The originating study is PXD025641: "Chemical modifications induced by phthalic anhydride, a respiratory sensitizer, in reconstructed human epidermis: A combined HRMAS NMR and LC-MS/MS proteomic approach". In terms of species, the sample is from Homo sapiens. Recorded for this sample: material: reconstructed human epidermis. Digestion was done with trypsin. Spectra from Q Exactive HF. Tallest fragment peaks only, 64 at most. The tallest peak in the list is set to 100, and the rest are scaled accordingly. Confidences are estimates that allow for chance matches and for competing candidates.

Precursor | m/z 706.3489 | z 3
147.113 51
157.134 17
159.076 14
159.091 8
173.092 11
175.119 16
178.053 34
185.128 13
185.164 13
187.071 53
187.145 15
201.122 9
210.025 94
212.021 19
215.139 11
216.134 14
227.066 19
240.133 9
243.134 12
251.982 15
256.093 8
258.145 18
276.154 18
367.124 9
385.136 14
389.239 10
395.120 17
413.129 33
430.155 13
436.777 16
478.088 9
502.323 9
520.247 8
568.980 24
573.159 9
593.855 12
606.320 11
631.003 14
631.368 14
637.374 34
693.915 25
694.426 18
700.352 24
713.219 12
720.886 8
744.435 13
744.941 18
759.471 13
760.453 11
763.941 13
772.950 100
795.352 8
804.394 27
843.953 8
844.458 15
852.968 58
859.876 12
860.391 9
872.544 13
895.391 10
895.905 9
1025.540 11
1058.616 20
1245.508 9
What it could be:
1. [Gln->pyro-Glu]-QDGEC[Carbamidomethyl]GTLSKGELKELLEK: 90%
Modified residues: cyclisation to pyroglutamate on the N-terminus and carbamidomethylation on C5
Monoisotopic mass: 2116.0358 Da
Precursor error: -5.2 ppm
Explained intensity: 63%
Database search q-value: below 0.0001
Source protein: Filaggrin-2 (FLG2, Q5D862)
Protein positions: 21-39
Stretches of unproven order: Q1-D2, G3-E4, G11-E12
Peak labels:
- y1, 147.113
- internal GT, 159.076
- internal GE, 187.071
- internal TL-CO, 187.145
- internal LS, 201.122
- internal TL, 215.139
- internal SK, 216.134
- b2, 227.066
- internal EL, 243.134
- a3, 256.093
- y2-H2O, 258.145
- y2, 276.154
- a4, 385.136
- y3, 389.239
- b4-H2O, 395.120
- b4, 413.129
- y7++, 436.777
- y4, 502.323
- b5, 573.159
- y10++, 593.855
- y17+++, 631.003
- y5, 631.368
- y11++, 637.374
- y12++, 693.915
- precursor-H2O+++, 700.352
- b7-H2O, 713.219
- y13++, 744.435
- y13++ iso1, 744.941
- y6, 759.471
- y14-H2O++, 763.941
- y14++, 772.950
- y15-H2O++, 843.953
- y15-NH3++, 844.458
- y15++, 852.968
- y7, 872.544
- y9, 1058.616
- b12, 1245.508